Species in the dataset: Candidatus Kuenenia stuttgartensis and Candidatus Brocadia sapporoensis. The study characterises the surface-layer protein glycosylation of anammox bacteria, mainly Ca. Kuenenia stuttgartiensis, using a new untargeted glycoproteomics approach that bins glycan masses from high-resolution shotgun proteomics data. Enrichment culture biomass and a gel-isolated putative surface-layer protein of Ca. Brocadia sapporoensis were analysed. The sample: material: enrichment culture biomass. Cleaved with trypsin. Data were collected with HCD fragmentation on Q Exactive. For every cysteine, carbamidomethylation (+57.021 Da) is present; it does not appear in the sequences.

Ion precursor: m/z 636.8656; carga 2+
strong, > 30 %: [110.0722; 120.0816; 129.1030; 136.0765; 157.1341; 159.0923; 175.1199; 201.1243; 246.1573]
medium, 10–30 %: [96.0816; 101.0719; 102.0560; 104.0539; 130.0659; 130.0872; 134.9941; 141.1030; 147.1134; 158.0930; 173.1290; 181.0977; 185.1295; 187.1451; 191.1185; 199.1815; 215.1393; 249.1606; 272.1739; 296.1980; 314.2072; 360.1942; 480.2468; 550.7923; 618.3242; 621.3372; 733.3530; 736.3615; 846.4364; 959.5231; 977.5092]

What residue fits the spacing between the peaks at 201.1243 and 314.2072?
Gap: 113.0829 | Match: leucine or isoleucine (L/I) | Residue mass: 113.0841

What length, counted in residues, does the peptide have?
A total of 11 residues.

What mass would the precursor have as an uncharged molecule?
With 1.00728 as the proton mass, (m/z − 1.00728) × 2 = 1271.717 Da.

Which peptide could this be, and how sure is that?
ISILIDNSELR
Estimated probability: 99%

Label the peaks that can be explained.
ion	m/z
y1+	175.1199
y5+	618.3242
y6+	733.3530
y7+	846.4364
y8+	959.5231
b2+	201.1243
b3+	314.2072
y1-NH3+	158.0930
b3-H2O+	296.1980
a2+	173.1290
Imm-E	102.0560

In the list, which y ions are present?
y1, y5, y6, y7 and y8.